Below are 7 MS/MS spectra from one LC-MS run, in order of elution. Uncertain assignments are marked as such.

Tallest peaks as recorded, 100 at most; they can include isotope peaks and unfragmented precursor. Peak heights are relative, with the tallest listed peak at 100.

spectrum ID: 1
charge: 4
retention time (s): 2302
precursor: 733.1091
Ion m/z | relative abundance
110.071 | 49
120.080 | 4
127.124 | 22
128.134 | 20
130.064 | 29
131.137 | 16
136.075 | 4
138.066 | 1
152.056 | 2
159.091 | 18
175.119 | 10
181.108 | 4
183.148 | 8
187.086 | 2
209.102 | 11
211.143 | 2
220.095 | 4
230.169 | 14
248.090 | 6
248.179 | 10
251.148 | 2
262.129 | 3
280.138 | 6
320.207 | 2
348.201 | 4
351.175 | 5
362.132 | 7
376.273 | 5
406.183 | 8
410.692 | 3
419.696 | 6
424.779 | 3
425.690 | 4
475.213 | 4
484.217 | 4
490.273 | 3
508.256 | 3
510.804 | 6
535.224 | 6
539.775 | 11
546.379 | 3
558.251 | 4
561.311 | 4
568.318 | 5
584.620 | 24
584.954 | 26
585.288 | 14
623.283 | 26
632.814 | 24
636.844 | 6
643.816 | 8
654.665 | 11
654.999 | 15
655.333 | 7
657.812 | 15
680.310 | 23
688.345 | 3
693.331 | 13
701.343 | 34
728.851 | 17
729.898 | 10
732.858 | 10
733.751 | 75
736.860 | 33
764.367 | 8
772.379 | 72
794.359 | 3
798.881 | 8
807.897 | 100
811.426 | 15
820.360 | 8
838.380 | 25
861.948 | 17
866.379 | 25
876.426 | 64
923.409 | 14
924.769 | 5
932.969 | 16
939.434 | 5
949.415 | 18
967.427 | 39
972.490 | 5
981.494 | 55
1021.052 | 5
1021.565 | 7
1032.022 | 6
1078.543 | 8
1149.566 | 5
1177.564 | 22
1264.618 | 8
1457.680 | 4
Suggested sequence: [TMT6plex]-DYDGWTPLHAAAHWGK[TMT6plex]EEAC[Carbamidomethyl]R as its M+1 isotope, 0.99
Interpreted peaks: 110.071 imm(H), 127.124 reporter ion, 128.134 reporter ion, 131.137 reporter ion, 136.075 imm(Y), 159.091 imm(W), 175.119 y1, 181.108 HA-CO internal, 183.148 PL-CO internal, 209.102 HA internal, 211.143 PL internal, 230.169 intact tag, 251.148 LH internal, 280.138 HAA internal, 348.201 PLH internal, 351.175 HAAA internal, 406.183 y3, 490.273 PLHAA internal, 508.256 b2, 535.224 y4, 539.775 y7^2, 561.311 PLHAAA internal, 584.620 y13^3, 584.954 y13^3 M+1, 585.288 y13^3 M+2, 623.283 b3, 632.814 y8^2, 654.665 y15^3, 654.999 y15^3 M+1, 655.333 y15^3 M+2, 657.812 b9^2, 688.345 y16^3, 693.331 b10^2, 701.343 y9^2, 728.851 b11^2, 732.858 precursor^4, 736.860 y10^2, 764.367 b12^2, 772.379 y11^2, 807.897 y12^2, 866.379 b5, 876.426 y13^2, 932.969 y14^2, 939.434 a6, 949.415 b6-H2O, 967.427 b6, 972.490 y15-H2O^2, 981.494 y15^2, 1032.022 y16^2, 1078.543 y7, 1149.566 a8, 1177.564 b8, 1264.618 y8

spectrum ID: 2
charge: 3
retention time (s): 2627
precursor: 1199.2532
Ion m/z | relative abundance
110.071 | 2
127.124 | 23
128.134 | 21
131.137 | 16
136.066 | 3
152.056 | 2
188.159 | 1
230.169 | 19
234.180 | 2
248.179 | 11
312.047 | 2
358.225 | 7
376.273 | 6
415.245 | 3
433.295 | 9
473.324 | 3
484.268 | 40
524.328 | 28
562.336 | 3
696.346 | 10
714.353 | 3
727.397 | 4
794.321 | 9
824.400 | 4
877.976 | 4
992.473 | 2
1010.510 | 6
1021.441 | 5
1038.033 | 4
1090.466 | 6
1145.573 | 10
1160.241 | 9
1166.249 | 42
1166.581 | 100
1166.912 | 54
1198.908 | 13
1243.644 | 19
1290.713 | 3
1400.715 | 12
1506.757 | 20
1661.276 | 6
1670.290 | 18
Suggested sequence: [TMT6plex]-QGS[Phospho]PDQVSPVSEMTSTSLYQDK[TMT6plex]QEGK[TMT6plex] as its M+2 isotope, 0.99
Interpreted peaks: 127.124 reporter ion, 128.134 reporter ion, 131.137 reporter ion, 230.169 intact tag, 358.225 b1, 376.273 y1, 415.245 b2, 433.295 y2, 484.268 b3-H3PO4, 524.328 y5^2, 562.336 y3, 696.346 b5-H3PO4, 727.397 y8^2, 794.321 b5, 824.400 b6-H3PO4, 877.976 y11^2, 1010.510 b8-H3PO4, 1021.441 b7, 1090.466 b8-H2O, 1145.573 y16^2, 1243.644 y18^2, 1290.713 y7, 1400.715 y21^2, 1506.757 y23^2

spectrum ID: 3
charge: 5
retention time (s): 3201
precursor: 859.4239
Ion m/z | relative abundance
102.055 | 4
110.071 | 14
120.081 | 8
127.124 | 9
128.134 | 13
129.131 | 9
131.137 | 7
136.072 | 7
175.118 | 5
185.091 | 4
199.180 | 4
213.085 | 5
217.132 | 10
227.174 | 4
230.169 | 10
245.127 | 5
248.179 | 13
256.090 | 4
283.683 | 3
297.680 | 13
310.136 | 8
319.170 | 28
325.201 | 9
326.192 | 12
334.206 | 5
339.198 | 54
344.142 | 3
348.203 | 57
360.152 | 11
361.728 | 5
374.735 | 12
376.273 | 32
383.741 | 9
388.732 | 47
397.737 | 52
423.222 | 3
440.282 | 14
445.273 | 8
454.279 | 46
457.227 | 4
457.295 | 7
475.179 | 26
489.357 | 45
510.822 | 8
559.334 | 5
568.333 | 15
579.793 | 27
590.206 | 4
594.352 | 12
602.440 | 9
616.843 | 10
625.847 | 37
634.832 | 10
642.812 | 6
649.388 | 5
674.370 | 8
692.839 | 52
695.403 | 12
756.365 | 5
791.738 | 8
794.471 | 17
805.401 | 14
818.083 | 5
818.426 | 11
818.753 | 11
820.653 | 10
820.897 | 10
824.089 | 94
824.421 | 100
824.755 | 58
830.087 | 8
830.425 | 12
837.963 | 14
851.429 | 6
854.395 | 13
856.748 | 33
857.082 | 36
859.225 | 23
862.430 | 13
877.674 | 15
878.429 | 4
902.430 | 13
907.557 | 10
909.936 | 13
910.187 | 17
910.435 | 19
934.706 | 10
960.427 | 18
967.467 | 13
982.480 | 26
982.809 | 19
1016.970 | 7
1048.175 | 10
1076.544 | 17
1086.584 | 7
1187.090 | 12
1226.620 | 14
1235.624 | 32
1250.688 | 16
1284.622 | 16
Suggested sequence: [TMT6plex]-INHTVILDDPFDDPPDLLIPDRS[Phospho]PEPTREQLDSGR as its M+1 isotope, 0.99
Interpreted peaks: 102.055 imm(E), 110.071 imm(H), 120.081 imm(F), 127.124 reporter ion, 128.134 reporter ion, 129.131 reporter ion, 131.137 reporter ion, 175.118 y1, 185.091 DP-CO internal, 199.180 IL-CO internal, 213.085 DP internal, 217.132 PF-CO internal, 227.174 IL internal, 230.169 intact tag, 245.127 PF internal, 297.680 b3^2, 310.136 DPP internal, 319.170 y3, 339.198 b4-H2O^2, 344.142 LDD internal, 348.203 b4^2, 360.152 DPF internal, 388.732 b5-H2O^2, 397.737 b5^2, 423.222 PPDL internal, 445.273 b6-H2O^2, 454.279 b6^2, 457.227 ILDD internal, 457.295 b2, 475.179 DDPF internal, 510.822 b7^2, 559.334 b8-H2O^2, 568.333 b8^2, 579.793 y10^2, 594.352 b3, 616.843 b9-H2O^2, 625.847 b9^2, 649.388 PPDLLI internal, 674.370 b10^2, 692.839 y12^2, 695.403 b4, 794.471 b5, 805.401 y14-H3PO4^2, 854.395 y14^2, 856.748 y22^3, 857.082 y22^3 M+1, 859.225 precursor^5, 907.557 b6, 960.427 y16^2, 1016.970 y17^2, 1235.624 y22-H3PO4^2, 1250.688 b9, 1284.622 y22^2

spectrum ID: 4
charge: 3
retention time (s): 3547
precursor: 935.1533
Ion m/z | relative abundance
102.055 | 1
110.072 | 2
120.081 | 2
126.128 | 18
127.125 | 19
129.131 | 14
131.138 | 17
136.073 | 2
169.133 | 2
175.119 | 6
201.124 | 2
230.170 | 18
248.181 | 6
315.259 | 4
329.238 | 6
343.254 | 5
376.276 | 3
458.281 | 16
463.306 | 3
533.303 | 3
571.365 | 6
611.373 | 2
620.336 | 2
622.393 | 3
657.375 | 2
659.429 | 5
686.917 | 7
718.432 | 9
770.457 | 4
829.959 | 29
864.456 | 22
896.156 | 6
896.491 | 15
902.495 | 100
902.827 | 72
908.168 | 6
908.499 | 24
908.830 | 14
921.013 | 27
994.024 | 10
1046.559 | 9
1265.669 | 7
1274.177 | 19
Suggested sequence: [TMT6plex]-IDIFPAK[TMT6plex]ENGDLS[Phospho]PFSGTSLR as its M+1 isotope, 0.99
Interpreted peaks: 102.055 imm(E), 120.081 imm(F), 126.128 reporter ion, 127.125 reporter ion, 129.131 reporter ion, 131.138 reporter ion, 175.119 y1, 201.124 SL internal, 230.170 intact tag, 315.259 a1, 343.254 b1, 458.281 b2, 533.303 y5, 571.365 b3, 620.336 y6, 622.393 b7^2, 686.917 b8^2, 718.432 b4, 829.959 b11^2, 864.456 y8, 921.013 b13-H3PO4^2, 994.024 y17-H3PO4^2, 1046.559 y10-H3PO4

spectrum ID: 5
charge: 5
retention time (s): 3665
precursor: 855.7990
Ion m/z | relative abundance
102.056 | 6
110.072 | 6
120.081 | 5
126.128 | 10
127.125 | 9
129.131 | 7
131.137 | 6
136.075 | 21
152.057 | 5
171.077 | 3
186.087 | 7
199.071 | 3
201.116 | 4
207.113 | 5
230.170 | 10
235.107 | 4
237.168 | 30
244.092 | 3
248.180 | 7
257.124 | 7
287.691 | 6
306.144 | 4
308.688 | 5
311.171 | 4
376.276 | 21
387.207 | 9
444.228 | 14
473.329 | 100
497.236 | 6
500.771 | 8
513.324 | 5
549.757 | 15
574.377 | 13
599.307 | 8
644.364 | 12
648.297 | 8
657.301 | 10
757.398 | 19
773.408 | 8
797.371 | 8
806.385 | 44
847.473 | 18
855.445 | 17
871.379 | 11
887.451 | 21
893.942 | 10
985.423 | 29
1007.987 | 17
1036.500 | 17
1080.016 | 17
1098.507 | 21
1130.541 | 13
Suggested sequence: [TMT6plex]-TLS[Phospho]MENIQSLNAAYATSGPMYLS[Phospho]DHENVGSETPK[TMT6plex] as its M+1 isotope, 0.40; alternatively [TMT6plex]-T[Phospho]LSMENIQSLNAAYATSGPMYLS[Phospho]DHENVGSETPK[TMT6plex] as its M+1 isotope, 0.40
Localization is not certain.
Interpreted peaks, taking the likeliest candidate: 102.056 imm(E), 110.072 imm(H), 126.128 reporter ion, 127.125 reporter ion, 129.131 reporter ion, 131.137 reporter ion, 136.075 imm(Y), 186.087 NA internal, 207.113 AY-CO internal, 230.170 intact tag, 235.107 AY internal, 237.168 y2^2, 244.092 EN internal, 257.124 NAA internal, 287.691 y3^2, 306.144 AAY internal, 376.276 y1, 473.329 y2, 513.324 b3-H3PO4, 574.377 y3, 644.364 b4-H3PO4, 773.408 b5-H3PO4, 847.473 y6, 871.379 b5, 887.451 b6-H3PO4, 893.942 y14-H3PO4^2, 985.423 b6, 1007.987 y16-H3PO4^2, 1036.500 y17-H3PO4^2, 1080.016 y18-H3PO4^2, 1098.507 b7, 1130.541 y19-H3PO4^2

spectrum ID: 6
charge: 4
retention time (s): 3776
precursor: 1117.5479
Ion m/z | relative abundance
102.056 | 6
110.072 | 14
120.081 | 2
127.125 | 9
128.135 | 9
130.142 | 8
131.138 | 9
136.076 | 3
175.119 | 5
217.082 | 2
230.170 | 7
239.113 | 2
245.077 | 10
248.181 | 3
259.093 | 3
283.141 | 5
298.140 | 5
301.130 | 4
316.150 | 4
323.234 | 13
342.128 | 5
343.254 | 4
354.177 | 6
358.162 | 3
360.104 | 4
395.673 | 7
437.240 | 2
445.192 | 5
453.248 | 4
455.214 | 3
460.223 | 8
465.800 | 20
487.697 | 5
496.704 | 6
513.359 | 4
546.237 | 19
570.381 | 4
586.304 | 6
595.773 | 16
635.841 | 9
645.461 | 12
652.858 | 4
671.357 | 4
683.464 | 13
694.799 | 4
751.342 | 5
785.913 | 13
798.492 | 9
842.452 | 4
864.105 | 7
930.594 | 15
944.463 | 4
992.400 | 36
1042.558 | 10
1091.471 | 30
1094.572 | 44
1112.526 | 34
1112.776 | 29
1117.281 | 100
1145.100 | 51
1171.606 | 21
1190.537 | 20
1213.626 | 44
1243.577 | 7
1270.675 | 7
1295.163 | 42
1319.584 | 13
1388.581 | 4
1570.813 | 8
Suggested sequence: [TMT6plex]-DDSNESDVVESLDEIYHTGTFAQIHEMQDLGDK[TMT6plex]LR as its M+2 isotope, 0.90
Interpreted peaks: 102.056 imm(E), 110.072 imm(H), 120.081 imm(F), 127.125 reporter ion, 128.135 reporter ion, 130.142 reporter ion, 131.138 reporter ion, 136.076 imm(Y), 175.119 y1, 217.082 ES internal, 230.170 intact tag, 239.113 HT internal, 245.077 DE internal, 298.140 VES-H2O internal, 301.130 YH internal, 316.150 VES internal, 323.234 y3^2, 358.162 LDE internal, 445.192 ESLD internal, 460.223 b2, 465.800 y6^2, 645.461 y3, 652.858 y9^2, 785.913 y11^2, 842.452 y12^2, 930.594 y6, 992.400 b7, 1091.471 b8, 1094.572 y17^2, 1112.776 precursor-NH3^4, 1145.100 y18^2, 1190.537 b9, 1213.626 y19^2, 1295.163 y20^2, 1319.584 b10, 1570.813 y11

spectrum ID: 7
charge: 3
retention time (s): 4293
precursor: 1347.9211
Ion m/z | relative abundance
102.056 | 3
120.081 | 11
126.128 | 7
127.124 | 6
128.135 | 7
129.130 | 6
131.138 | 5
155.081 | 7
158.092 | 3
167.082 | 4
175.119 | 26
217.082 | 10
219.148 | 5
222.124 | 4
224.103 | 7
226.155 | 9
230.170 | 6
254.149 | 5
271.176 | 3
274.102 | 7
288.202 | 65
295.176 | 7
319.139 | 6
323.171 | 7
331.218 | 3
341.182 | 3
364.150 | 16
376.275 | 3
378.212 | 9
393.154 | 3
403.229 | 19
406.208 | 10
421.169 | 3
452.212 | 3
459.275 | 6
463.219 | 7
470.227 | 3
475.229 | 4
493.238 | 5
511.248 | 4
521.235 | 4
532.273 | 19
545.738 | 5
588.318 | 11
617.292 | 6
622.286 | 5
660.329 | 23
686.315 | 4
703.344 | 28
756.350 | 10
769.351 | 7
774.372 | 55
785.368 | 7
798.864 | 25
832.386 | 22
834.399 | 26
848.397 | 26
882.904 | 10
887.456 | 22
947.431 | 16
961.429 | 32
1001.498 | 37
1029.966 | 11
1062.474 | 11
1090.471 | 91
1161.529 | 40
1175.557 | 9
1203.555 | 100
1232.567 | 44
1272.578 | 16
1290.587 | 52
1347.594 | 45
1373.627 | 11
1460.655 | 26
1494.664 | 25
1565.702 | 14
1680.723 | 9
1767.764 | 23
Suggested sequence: [TMT6plex]-TQEDEEEISTS[Phospho]PGVSEFVSDAFDAC[Carbamidomethyl]NLNQEDLR as its M+1 isotope, 0.80; alternatively [TMT6plex]-TQEDEEEISTSPGVS[Phospho]EFVSDAFDAC[Carbamidomethyl]NLNQEDLR as its M+1 isotope, 0.10
Localization is not certain.
Interpreted peaks, taking the likeliest candidate: 102.056 imm(E), 120.081 imm(F), 126.128 reporter ion, 127.124 reporter ion, 128.135 reporter ion, 129.130 reporter ion, 131.138 reporter ion, 155.081 PG internal, 158.092 y1-NH3, 175.119 y1, 217.082 SE internal, 230.170 intact tag, 254.149 PGV internal, 271.176 y2-NH3, 274.102 SDA internal, 288.202 y2, 331.218 b1, 341.182 PGVS internal, 364.150 SEF internal, 403.229 y3, 421.169 SDAF internal, 459.275 b2, 463.219 VSEF internal, 470.227 PGVSE internal, 532.273 y4, 588.318 b3, 617.292 PGVSEF internal, 660.329 y5, 686.315 b4-NH3, 703.344 b4, 774.372 y6, 832.386 b5, 887.456 y7, 961.429 b6, 1001.498 y8, 1062.474 a7, 1090.471 b7, 1161.529 y9, 1175.557 a8, 1203.555 b8, 1232.567 y10, 1272.578 b9-H2O, 1290.587 b9, 1373.627 b10-H2O, 1460.655 b11-H3PO4, 1494.664 y12, 1565.702 y13, 1680.723 y14, 1767.764 y15

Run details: The origin of the sample is Homo sapiens. Sample conditions: strain: NCI-H1155; material: cells; health: lung cancer cell line; dose: 1 µM; time: 3 h; extract: IMAC phosphopeptide enrichment; tmt channels: DMSO vehicle, foretinib, cabozantinib (duplicates each). The protein sample was treated with trypsin for digestion. The instrument was Q Exactive.